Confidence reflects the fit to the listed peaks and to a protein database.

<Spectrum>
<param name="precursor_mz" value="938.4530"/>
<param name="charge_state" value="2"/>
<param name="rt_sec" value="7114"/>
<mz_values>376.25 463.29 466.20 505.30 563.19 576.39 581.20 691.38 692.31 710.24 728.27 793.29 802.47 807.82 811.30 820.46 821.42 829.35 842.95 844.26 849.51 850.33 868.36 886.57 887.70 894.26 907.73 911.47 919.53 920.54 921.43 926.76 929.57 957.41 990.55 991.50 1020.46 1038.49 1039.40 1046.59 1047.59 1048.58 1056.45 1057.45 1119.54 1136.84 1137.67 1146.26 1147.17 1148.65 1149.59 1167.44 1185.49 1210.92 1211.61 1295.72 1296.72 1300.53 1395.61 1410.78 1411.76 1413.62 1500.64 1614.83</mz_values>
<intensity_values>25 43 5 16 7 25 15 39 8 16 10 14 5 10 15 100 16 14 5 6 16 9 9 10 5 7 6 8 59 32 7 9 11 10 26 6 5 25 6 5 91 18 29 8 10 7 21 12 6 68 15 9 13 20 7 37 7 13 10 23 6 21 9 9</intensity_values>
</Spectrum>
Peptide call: TC[Carbamidomethyl]GFDFTGAVEDISK[TMT6plex]
Est. probability: 0.99
Next best: none in contention
PTMs: carbamidomethylation on C2 and a TMT 6/10/11-plex tag on K15
Monoisotopic mass: 1874.8923 Da
Precursor error: -0.5 ppm
Matched intensity: 81%
Measured neutral mass: 1874.891 Da
Annotated peaks: y1 = 376.25 | y2 = 463.29 | b4 = 466.20 | b5-H2O = 563.19 | y3 = 576.39 | b5 = 581.20 | y4 = 691.38 | y4+i = 692.31 | b6-H2O = 710.24 | b6 = 728.27 | y5-H2O = 802.47 | y13²⁺ = 807.82 | b7-H2O = 811.30 | y5 = 820.46 | y5+i = 821.42 | b7 = 829.35 | b8-H2O = 868.36 | y6 = 919.53 | y6+i = 920.54 | prec-H2O²⁺ = 929.57 | b9 = 957.41 | y7 = 990.55 | y7+i = 991.50 | b10-H2O = 1038.49 | b10-H2O+i = 1039.40 | y8 = 1047.59 | y8+i = 1048.58 | b10 = 1056.45 | b10+i = 1057.45 | y9 = 1148.65 | y9+i = 1149.59 | b11-H2O = 1167.44 | b11 = 1185.49 | y10 = 1295.72 | y10+i = 1296.72 | b12 = 1300.53 | b13-H2O = 1395.61 | y11 = 1410.78 | y11+i = 1411.76 | b13 = 1413.62 | b14 = 1500.64 | y13 = 1614.83

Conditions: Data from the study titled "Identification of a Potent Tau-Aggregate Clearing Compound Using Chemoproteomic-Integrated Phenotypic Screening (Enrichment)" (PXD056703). This one is from Homo sapiens. Enzyme: trypsin. Fragmentation was carried out by CID, with Orbitrap Fusion Lumos as the instrument. Fragments were measured at unit resolution, so match them within 0.5 m/z.